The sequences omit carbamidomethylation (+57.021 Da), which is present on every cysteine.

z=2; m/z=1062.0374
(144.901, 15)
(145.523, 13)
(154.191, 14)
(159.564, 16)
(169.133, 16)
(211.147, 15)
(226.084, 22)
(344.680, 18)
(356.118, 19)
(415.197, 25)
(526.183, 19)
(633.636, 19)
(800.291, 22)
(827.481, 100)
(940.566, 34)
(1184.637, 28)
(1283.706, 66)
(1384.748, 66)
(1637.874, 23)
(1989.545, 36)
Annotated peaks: y7 (827.481) | y8 (940.566) | y10 (1184.637) | y11 (1283.706) | y12 (1384.748) | b5-NH3 (526.183)
Call: [Acetyl]-AENEGPVTVEDLPISFHVK
Estimated probability: 90%
Alternative assignments: none close
Intensity explained: 53%
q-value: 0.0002
Protein match: Low density lipoprotein receptor adapter protein 1-A isoform X1 (LOC113504111, A0A7E5WMW6)
Location: 2-20
Species: Trichoplusia ni
Observed mass: 2122.060 Da
Residues whose order the peaks leave open: A1-V7, E10-D11, P13-K19

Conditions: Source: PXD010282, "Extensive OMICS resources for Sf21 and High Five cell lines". The study covers Spodoptera frugiperda and Trichoplusia ni. Experimental condition: strain: High Five; material: cells; extract: tryptic peptides, high pH reversed-phase prefractionated; method: MaxQuant Andromeda peak list, HCD FTMS. Digested with trypsin. These are deconvoluted peaks, so an ion of higher charge, the precursor included, can appear at its 1+ m/z.